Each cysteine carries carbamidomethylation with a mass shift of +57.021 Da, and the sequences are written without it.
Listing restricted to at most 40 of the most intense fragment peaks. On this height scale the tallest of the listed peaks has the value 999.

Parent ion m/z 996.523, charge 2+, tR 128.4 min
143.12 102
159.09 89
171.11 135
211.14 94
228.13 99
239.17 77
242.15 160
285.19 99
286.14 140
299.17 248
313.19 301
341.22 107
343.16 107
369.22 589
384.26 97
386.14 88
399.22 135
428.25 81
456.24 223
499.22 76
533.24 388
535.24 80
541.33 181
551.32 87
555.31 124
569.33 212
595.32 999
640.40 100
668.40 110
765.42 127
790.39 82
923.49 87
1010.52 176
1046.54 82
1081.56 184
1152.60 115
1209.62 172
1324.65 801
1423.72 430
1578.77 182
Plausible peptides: {"GLLDGLVN(deam)GAASSAGIPEPPR": 0.98}
Formula: C86H142N24O30
Explained intensity: 71%
Backbone bonds with an ion: 13 of 20
Source protein: Synaptopodin 2-like protein (SYNPO2L, Q9H987)
Residues: 733-753
Measured neutral mass: 1991.031 Da
Interpreted peaks: a2 = 143.12; b2 = 171.11; int. IP = 211.14; int. AGI = 242.15; int. LDG = 286.14; int. VN(deam)GA = 343.16; y3 = 369.22; b4 = 399.22; a5 = 428.25; b5 = 456.24; a6 = 541.33; b6-H2O = 551.32; b6 = 569.33; y5 = 595.32; a7 = 640.40; b7 = 668.40; y7 = 765.42; y9 = 923.49; y10 = 1010.52; y11 = 1081.56; y12 = 1152.60; y13 = 1209.62; y14 = 1324.65; y15 = 1423.72

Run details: Species: Homo sapiens. Proteolytic enzyme: trypsin. The spectra were recorded with HCD fragmentation.